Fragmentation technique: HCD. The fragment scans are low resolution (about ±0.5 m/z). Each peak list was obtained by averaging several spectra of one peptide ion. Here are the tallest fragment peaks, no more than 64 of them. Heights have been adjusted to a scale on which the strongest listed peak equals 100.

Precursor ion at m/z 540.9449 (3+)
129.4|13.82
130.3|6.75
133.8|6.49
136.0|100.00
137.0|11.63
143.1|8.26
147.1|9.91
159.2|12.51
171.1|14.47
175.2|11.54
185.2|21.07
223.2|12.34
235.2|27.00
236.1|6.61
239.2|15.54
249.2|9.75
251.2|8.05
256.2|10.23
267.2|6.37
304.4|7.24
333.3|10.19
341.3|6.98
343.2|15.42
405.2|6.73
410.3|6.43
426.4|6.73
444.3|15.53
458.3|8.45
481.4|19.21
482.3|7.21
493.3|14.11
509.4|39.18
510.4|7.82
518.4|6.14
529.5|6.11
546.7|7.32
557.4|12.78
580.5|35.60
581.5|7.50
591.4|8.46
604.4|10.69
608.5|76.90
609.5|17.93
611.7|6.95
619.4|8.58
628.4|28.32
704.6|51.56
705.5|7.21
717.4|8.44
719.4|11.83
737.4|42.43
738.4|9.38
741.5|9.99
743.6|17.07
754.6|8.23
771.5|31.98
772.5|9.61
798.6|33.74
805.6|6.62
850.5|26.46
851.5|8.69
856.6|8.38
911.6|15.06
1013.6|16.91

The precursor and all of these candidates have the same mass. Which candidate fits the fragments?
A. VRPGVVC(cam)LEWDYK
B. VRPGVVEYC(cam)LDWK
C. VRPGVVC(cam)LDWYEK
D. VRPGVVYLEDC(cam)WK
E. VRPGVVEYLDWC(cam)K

Selected: D, VRPGVVYLEDC(cam)WK.

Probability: 99%
Peak identities: 136.0 [immonium Y]; 147.1 [y1]; 159.2 [immonium W]; 239.2 [b2-NH3]; 256.2 [b2]; 333.3 [y2]; 410.3 [b4]; 481.4 [a5]; 493.3 [y3]; 509.4 [b5]; 510.4 [b5 M+1]; 608.5 [b6 or y4]; 719.4 [y5-H2O]; 737.4 [y5]; 738.4 [y5 M+1]; 771.5 [b7]; 772.5 [b7 M+1]; 850.5 [y6]; 851.5 [y6 M+1]; 1013.6 [y7 or b9]